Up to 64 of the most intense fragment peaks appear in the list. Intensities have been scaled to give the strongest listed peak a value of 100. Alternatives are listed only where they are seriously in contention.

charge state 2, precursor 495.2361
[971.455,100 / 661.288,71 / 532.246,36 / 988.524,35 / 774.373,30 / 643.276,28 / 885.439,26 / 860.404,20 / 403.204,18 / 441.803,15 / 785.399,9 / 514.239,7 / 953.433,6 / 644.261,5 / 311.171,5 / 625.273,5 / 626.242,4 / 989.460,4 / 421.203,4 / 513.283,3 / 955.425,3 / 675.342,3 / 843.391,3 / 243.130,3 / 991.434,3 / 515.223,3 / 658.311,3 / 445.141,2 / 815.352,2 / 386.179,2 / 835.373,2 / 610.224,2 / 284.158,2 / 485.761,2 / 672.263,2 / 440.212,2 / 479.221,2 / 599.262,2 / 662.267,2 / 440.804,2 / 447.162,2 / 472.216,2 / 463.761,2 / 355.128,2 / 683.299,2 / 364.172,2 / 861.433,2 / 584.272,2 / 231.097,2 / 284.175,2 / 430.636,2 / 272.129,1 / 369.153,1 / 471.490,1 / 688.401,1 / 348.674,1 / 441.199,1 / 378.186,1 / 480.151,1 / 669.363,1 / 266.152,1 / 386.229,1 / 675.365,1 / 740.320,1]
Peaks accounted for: y3 (403.20), y4 (532.25), y5 (661.29), y6 (774.37), b7 (815.35), y3-NH3 (386.18), y4-H2O (514.24), y4-NH3 (515.22), y5-H2O (643.28), y5-NH3 (644.26), y7-H2O (843.39), b3-H2O (311.17), b4-H2O (440.21), b4-NH3 (441.20), b6-H2O (683.30), precursor (989.46)
Match: QSIEENNR
Match probability: 99%
Modified residues: none
Molecular formula: C38H64N14O17
Calculated monoisotopic mass: 988.4574 Da
Bond coverage: 5 of 7
Protein: Type I secretion outer membrane protein RsaFa (rsaFa, A0A0H3C731)
Residues: 327-334
Species: Caulobacter vibrioides
Order not shown by the fragments: Q1-S2

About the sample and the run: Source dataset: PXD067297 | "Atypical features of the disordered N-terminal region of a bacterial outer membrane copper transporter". Organism(s): Caulobacter vibrioides NA1000. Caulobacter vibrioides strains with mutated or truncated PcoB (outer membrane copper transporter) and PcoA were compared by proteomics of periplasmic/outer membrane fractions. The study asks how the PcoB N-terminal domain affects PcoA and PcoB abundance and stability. Proteolytic enzyme: trypsin. Acquisition instrument: timsTOF Pro.